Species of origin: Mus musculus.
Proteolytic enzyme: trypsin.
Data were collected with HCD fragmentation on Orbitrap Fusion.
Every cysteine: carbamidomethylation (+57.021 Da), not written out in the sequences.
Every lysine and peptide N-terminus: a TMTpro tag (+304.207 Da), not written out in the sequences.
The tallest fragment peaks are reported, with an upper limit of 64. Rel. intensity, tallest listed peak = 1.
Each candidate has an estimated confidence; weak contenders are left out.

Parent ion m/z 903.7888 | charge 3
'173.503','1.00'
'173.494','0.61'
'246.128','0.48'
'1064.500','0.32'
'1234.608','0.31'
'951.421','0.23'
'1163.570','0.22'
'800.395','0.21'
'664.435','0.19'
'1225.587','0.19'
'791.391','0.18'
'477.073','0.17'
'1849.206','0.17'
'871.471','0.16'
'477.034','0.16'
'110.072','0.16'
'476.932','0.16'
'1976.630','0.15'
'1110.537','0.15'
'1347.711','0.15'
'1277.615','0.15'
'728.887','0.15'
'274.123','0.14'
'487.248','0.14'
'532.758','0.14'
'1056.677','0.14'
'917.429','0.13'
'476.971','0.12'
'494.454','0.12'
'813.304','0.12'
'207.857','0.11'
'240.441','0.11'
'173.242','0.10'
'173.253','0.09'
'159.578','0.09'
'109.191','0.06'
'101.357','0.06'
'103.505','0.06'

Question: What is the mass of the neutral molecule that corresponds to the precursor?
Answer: Neutral mass: 2708.345 Da; formula: (m/z − 1.00728) × 3.

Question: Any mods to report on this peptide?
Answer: No reportable modification.

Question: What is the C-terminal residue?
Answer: K (lysine).

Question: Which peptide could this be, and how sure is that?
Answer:
* NQDECIVALHDCNGDVNK (very likely)

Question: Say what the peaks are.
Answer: [(664.435, "y3"), (1225.587, "y8"), (791.391, "b4"), (951.421, "b5"), (1064.500, "b6"), (1163.570, "b7"), (1234.608, "b8"), (1347.711, "b9"), (800.395, "b11++"), (110.072, "imm. H")]

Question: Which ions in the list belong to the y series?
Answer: y3 and y8.

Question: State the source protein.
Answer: Ubiquitin-associated protein 2 (Ubap2, Q91VX2), residues 67 to 84.

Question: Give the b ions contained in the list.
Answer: b4, b5, b6, b7, b8, b9 and b11.